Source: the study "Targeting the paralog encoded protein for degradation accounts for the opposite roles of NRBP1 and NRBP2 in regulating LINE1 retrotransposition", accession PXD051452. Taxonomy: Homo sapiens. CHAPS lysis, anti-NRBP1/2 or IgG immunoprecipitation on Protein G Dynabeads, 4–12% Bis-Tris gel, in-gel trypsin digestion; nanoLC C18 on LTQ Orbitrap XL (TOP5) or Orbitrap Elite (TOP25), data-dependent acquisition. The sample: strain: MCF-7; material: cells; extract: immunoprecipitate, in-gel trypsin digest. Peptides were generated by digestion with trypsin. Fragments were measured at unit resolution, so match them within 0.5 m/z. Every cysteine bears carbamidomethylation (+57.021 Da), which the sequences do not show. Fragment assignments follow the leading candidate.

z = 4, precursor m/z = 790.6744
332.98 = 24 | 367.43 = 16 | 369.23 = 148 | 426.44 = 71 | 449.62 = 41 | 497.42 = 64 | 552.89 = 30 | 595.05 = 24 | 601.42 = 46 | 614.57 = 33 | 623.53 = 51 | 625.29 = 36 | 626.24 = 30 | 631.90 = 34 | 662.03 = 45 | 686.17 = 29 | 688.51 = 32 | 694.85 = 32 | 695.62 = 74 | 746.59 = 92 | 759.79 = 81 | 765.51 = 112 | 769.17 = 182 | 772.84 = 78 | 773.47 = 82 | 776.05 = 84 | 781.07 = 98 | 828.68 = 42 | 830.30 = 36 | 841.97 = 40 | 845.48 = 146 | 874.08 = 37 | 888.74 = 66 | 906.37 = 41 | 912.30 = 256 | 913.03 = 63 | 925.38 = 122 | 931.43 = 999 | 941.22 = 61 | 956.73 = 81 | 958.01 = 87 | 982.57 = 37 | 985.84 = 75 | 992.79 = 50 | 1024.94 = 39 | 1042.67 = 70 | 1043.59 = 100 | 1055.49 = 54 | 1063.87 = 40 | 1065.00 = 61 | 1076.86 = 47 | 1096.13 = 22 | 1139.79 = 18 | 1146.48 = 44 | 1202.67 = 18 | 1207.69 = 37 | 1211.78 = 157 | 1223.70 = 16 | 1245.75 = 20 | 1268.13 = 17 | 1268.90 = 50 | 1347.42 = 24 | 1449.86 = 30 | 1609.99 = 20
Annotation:
369.23: y(3)+ +PPR
497.42: y(5)+ +AG
1076.86: y(11)+
845.48: y(17)++
595.05: b(11)++
1245.75: b(12)+ +G
623.53: b(12)++
828.68: b(17)++
1042.67: b(21)++
1211.78: b(25)++
912.30: b(28)+++ +LQA
931.43: b(29)+++ +G
925.38: b(29)-H2O+++
956.73: b(19)++ or b(8)-NH3+
Proposed peptide: (+26)-QRHELLLGAGSGPGAGQQQATPGALLQAGPPR - very low, 25%; else none of these - medium, 75%